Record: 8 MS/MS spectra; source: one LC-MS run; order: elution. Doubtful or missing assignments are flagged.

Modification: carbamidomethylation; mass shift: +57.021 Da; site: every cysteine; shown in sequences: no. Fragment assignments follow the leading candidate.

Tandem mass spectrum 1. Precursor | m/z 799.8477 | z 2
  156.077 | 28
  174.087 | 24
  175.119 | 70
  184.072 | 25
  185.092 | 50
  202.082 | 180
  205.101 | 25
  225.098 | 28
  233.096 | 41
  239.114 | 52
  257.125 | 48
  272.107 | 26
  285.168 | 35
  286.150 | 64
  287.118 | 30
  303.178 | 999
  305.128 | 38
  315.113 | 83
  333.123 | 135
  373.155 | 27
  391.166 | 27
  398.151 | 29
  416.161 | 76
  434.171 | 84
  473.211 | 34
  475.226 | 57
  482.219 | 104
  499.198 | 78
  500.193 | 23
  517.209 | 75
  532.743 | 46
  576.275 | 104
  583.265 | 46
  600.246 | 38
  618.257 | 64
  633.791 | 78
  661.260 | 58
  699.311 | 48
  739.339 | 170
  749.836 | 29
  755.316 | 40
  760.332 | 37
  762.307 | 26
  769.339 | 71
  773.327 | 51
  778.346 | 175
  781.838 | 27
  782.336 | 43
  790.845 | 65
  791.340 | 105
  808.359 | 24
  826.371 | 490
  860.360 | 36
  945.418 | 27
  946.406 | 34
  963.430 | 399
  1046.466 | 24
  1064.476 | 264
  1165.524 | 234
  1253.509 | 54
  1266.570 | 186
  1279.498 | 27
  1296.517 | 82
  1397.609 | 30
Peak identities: {"174.09": "a2", "175.12": "y1", "184.07": "b2-H2O", "202.08": "b2", "205.10": "int(TM-CO)", "225.10": "int(HS)", "233.10": "int(TM)", "239.11": "int(TH)", "285.17": "y2-H2O", "286.15": "y2-NH3", "303.18": "y2", "305.13": "a3", "315.11": "b3-H2O", "333.12": "b3", "416.16": "b4-H2O", "434.17": "b4", "473.21": "y8-H2O²⁺", "475.23": "y4", "482.22": "y8²⁺", "517.21": "b5-H2O", "532.74": "y9²⁺", "576.28": "y5", "583.27": "y10²⁺", "618.26": "b6-H2O", "633.79": "y11²⁺", "699.31": "y12²⁺", "739.34": "y6", "749.84": "y13²⁺", "755.32": "b7-H2O", "773.33": "b7", "790.85": "precursor-H2O²⁺", "791.34": "precursor-NH3²⁺", "808.36": "y7-H2O", "826.37": "y7", "860.36": "b8", "945.42": "y8-H2O", "946.41": "y8-NH3", "963.43": "y8", "1046.47": "y9-H2O", "1064.48": "y9", "1165.52": "y10", "1266.57": "y11", "1296.52": "b12", "1397.61": "y12"}
What it could be: {"(+43.01)-GTMTTTHSYTGDQR": "90%"}
Mods: carbamylation on the N-terminus
Elemental formula: C63H99N21O26S
Share of listed intensity explained: 84%
Bonds covered: 12 of 13
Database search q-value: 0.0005
Precursor neutral mass: 1597.681 Da

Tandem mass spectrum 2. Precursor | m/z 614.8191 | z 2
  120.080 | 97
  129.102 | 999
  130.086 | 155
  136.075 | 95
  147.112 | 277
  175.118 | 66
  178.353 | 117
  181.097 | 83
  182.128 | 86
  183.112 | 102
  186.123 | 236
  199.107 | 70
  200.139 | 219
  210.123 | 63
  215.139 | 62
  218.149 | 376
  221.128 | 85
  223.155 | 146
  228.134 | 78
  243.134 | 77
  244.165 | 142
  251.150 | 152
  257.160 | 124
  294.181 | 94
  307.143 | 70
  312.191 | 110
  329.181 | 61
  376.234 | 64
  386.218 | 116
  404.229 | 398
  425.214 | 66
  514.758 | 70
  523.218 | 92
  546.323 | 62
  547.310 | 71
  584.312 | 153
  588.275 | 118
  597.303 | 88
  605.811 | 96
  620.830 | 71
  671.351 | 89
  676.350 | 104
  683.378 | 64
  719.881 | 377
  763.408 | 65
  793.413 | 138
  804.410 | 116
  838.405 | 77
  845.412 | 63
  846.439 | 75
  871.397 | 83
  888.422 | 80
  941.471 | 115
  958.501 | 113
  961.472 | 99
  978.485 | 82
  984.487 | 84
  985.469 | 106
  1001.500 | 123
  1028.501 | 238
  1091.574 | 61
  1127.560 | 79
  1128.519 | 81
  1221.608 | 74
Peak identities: {"120.08": "immonium F", "129.10": "y1-H2O", "130.09": "y1-NH3", "147.11": "y1", "223.16": "a2", "244.17": "y2", "251.15": "b2", "605.81": "precursor-H2O²⁺", "838.41": "b8", "961.47": "y9-NH3", "978.49": "y9", "985.47": "b9", "1091.57": "y10"}
What it could be: {"HLQSSGLDFPK": "99%"}
Mods: none
Elemental formula: C55H85N15O17
Share of listed intensity explained: 30%
Bonds covered: 5 of 10
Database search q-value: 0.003
Protein's organism: Arabidopsis thaliana
Precursor neutral mass: 1227.624 Da

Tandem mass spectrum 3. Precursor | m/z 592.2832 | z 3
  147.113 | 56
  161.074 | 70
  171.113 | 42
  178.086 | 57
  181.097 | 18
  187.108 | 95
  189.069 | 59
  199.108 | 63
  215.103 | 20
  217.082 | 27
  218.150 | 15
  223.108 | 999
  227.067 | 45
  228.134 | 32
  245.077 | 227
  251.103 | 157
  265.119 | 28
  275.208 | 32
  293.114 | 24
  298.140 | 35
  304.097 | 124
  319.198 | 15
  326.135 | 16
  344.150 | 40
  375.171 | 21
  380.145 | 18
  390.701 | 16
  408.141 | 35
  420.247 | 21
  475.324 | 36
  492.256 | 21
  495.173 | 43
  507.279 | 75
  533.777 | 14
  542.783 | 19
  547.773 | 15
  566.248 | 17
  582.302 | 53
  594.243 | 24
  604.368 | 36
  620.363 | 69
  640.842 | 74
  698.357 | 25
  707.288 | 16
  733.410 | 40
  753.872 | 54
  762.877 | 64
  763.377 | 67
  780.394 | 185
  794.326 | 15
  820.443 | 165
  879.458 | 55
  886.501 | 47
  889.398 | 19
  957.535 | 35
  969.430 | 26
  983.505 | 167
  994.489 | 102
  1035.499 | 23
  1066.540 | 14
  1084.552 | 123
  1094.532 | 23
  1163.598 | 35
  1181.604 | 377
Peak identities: {"147.11": "y1", "171.11": "int(PT-CO)", "181.10": "int(PT-H2O)", "187.11": "int(DV-CO)", "199.11": "int(PT)", "215.10": "int(DV)", "217.08": "int(SE)", "223.11": "a2", "227.07": "int(ED-H2O)", "245.08": "int(ED)", "251.10": "b2", "265.12": "int(TY)", "275.21": "y2", "293.11": "int(YE)", "380.15": "b3", "408.14": "int(YED)", "475.32": "y4", "492.26": "y8²⁺", "495.17": "b4", "533.78": "y9-H2O²⁺", "542.78": "y9²⁺", "566.25": "a5", "582.30": "y10-H2O²⁺", "594.24": "b5", "604.37": "y5", "640.84": "y11²⁺", "698.36": "y12²⁺", "707.29": "int(PTYSEE)", "733.41": "y6", "753.87": "y13-H2O²⁺", "762.88": "y13²⁺", "763.38": "y13²⁺+i", "820.44": "y7", "983.51": "y8", "1066.54": "y9-H2O", "1084.55": "y9", "1163.60": "y10-H2O", "1181.60": "y10"}
What it could be: {"SYEDVPTYSEESLKK": "99%"}
Mods: none
Elemental formula: C78H119N17O30
Share of listed intensity explained: 74%
Bonds covered: 12 of 14
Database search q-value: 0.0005
Precursor neutral mass: 1773.828 Da

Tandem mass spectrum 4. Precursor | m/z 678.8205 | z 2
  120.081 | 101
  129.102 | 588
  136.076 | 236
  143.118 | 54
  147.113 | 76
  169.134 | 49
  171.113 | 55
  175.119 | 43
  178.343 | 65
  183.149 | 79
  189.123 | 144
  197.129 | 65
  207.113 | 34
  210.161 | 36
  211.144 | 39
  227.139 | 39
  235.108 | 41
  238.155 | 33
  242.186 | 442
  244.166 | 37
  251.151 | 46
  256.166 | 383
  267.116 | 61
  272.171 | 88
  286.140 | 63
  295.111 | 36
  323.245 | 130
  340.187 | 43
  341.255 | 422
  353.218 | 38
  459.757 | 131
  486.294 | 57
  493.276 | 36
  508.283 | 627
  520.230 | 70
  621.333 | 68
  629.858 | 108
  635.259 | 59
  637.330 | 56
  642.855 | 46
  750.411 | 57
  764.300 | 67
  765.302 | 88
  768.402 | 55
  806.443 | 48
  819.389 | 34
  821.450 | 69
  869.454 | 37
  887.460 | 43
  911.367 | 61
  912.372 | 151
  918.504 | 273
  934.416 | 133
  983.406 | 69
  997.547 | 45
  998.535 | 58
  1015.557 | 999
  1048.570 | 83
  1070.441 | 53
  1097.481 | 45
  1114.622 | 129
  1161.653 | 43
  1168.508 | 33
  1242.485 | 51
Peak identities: {"120.08": "immonium F", "136.08": "immonium Y", "171.11": "y2-H2O", "189.12": "y2", "819.39": "b7", "934.42": "b8", "1097.48": "b9", "1168.51": "b10"}
What it could be: {"FKEEDGIDYAAV": "70%", "another sequence or form": "30%"}
Precursor neutral mass: 1355.626 Da

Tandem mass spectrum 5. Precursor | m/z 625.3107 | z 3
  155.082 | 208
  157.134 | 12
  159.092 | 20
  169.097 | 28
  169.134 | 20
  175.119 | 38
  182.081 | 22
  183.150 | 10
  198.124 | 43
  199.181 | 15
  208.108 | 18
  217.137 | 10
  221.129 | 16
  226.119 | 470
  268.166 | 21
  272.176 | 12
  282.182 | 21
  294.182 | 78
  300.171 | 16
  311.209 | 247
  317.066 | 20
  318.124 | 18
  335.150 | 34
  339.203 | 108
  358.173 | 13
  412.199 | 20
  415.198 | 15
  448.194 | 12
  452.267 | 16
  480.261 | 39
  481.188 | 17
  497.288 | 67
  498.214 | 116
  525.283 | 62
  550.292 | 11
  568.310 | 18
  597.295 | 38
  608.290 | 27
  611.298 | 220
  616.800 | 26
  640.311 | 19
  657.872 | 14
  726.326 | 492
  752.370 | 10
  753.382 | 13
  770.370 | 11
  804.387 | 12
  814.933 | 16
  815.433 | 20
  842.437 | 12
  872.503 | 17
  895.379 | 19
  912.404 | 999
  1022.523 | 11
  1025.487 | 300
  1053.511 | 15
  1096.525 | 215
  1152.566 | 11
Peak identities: {"155.08": "b2", "159.09": "immonium W", "268.17": "b3", "358.17": "y3", "568.31": "y5", "770.37": "y7"}
What it could be: {"GPLNNWATHLSDPLHTT": "85%", "another sequence or form": "15%"}
Mods: none
Elemental formula: C83H124N24O26
Share of listed intensity explained: 7%
Bonds covered: 5 of 16
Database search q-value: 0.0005
Precursor neutral mass: 1872.910 Da

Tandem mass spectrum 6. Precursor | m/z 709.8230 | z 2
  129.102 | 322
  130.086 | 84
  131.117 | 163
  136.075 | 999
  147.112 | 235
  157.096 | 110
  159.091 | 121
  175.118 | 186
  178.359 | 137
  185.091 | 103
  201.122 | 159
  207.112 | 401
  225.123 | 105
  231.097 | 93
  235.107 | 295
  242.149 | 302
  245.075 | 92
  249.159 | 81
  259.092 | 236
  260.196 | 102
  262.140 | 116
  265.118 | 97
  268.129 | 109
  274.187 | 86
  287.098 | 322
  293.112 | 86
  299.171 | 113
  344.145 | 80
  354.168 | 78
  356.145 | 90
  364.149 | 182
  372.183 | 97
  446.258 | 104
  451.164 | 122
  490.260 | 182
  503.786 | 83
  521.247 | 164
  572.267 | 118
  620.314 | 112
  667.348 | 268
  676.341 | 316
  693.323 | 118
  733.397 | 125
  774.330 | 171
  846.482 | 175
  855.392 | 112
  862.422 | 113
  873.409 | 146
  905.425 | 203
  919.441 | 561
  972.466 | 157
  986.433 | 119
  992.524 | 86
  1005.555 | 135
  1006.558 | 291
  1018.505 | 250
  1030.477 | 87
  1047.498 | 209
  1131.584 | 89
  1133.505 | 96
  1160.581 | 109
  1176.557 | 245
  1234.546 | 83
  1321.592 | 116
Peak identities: {"129.10": "y1-H2O", "130.09": "y1-NH3", "136.08": "immonium Y", "147.11": "y1", "157.10": "a2", "185.09": "b2", "262.14": "y2", "268.13": "b3-H2O", "354.17": "y6-NH3²⁺", "446.26": "y4", "855.39": "y7", "986.43": "y8", "1133.51": "y9", "1234.55": "y10", "1321.59": "y11"}
What it could be: {"PSTFMMDYLADK": "99%"}
Mods: none
Elemental formula: C63H95N13O20S2
Share of listed intensity explained: 25%
Bonds covered: 8 of 11
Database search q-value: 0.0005
Precursor neutral mass: 1417.631 Da

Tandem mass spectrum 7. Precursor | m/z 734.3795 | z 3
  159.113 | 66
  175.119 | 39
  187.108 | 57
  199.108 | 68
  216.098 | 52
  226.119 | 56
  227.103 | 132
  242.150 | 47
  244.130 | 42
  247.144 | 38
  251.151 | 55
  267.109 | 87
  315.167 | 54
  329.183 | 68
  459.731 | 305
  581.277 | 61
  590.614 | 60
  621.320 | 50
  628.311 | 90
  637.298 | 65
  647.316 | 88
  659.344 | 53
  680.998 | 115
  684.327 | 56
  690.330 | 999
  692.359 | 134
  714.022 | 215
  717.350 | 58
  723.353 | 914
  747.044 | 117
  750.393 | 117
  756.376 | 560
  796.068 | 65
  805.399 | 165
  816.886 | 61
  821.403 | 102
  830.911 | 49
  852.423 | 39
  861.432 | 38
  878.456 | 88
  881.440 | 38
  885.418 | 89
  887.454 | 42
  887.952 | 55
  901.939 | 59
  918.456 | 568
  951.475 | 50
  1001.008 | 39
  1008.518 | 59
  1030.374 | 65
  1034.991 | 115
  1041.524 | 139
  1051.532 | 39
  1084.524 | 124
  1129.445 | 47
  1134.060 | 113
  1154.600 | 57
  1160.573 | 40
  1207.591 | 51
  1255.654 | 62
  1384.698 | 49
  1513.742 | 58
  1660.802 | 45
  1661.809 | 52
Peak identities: {"159.11": "a2", "187.11": "b2", "226.12": "b3-H2O", "244.13": "b3", "315.17": "b4", "750.39": "y7", "830.91": "y14²⁺", "861.43": "y8-NH3", "878.46": "y8", "887.45": "y15²⁺", "887.95": "y15²⁺+i", "1041.52": "y9", "1051.53": "y19²⁺", "1154.60": "y10", "1255.65": "y11", "1384.70": "y12", "1513.74": "y13", "1660.80": "y14", "1661.81": "y14+i"}
What it could be: {"VSGAILFEETLYQSTTEGKK": "90%"}
Mods: none
Elemental formula: C98H157N23O34
Share of listed intensity explained: 15%
Bonds covered: 13 of 19
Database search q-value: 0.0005
Precursor neutral mass: 2200.117 Da

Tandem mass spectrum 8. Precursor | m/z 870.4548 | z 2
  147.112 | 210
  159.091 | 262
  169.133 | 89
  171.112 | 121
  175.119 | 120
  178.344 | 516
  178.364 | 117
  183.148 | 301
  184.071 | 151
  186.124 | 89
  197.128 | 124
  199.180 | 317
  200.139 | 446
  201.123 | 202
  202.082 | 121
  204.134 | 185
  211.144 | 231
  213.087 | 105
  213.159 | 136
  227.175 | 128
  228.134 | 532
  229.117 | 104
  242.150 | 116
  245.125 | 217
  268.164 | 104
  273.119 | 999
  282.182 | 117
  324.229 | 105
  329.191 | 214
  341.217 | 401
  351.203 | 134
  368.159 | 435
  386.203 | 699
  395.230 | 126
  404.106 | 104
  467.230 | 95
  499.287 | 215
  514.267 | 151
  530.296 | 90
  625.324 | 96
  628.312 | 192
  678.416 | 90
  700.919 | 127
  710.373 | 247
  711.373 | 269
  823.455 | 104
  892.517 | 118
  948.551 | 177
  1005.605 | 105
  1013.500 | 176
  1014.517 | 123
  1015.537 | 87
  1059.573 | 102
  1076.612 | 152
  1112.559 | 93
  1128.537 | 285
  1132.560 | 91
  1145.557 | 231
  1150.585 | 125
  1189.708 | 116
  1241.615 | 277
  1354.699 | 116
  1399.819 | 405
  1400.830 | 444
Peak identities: {"147.11": "y1", "184.07": "b2-H2O", "186.12": "y2-H2O", "202.08": "b2", "204.13": "y2", "242.15": "int(GAL)", "245.13": "a3", "273.12": "b3", "351.20": "y3", "368.16": "int(YFG)", "386.20": "b4", "499.29": "b5", "514.27": "y4", "628.31": "y5", "1013.50": "y9", "1128.54": "y10", "1241.62": "y11", "1354.70": "y12"}
What it could be: {"(+43.01)-TGALLLDGNTLNYFGK": "90%"}
Mods: carbamylation on the N-terminus
Elemental formula: C78H122N20O25
Share of listed intensity explained: 36%
Bonds covered: 11 of 15
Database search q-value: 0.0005
Precursor neutral mass: 1738.895 Da

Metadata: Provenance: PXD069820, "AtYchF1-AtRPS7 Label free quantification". The sample material stems from Arabidopsis thaliana. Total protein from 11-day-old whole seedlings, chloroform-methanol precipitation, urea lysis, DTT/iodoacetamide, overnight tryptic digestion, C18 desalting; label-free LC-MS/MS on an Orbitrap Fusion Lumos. Conditions of this sample: material: whole seedlings; time: 11 days old. Protein cleavage by trypsin. Mass spectrometer: Orbitrap Fusion Lumos. Fragmentation method: HCD.